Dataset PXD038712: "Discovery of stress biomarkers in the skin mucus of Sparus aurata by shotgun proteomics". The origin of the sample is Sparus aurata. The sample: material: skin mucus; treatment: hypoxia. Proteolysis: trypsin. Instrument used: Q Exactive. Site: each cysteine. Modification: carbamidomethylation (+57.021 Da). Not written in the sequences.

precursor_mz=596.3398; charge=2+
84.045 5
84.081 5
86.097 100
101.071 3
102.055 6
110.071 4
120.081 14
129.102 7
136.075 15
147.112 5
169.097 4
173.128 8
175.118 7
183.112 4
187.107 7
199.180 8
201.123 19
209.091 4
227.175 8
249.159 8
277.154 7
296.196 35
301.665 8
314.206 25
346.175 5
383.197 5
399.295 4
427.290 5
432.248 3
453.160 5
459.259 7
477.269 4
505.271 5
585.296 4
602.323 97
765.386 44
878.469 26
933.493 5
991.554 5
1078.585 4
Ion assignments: 86.097 immonium L/I, 602.323 y6+, 765.386 y7+, 296.196 b3-H2O+, 878.469 y8+, 314.206 b3+, 201.123 b2+, 136.075 immonium Y, 173.128 a2+, 301.665 y6++, 249.159 LY-CO internal, 199.180 IL-CO internal, 227.175 IL internal, 277.154 LY internal, 175.118 y1+, 991.554 y9+, 505.271 y5+, 383.197 y7++, 427.290 b4+, 399.295 a4+, 169.097 PA internal, 585.296 y6-NH3+, 183.112 b2-H2O+, 477.269 SILY internal, 1078.585 y10+
Candidate: LSILYPATTGR
Reliability: 80%
Runners-up: LSLLYPATTGR (prob. 15%)
Neutral mass: 1190.665 Da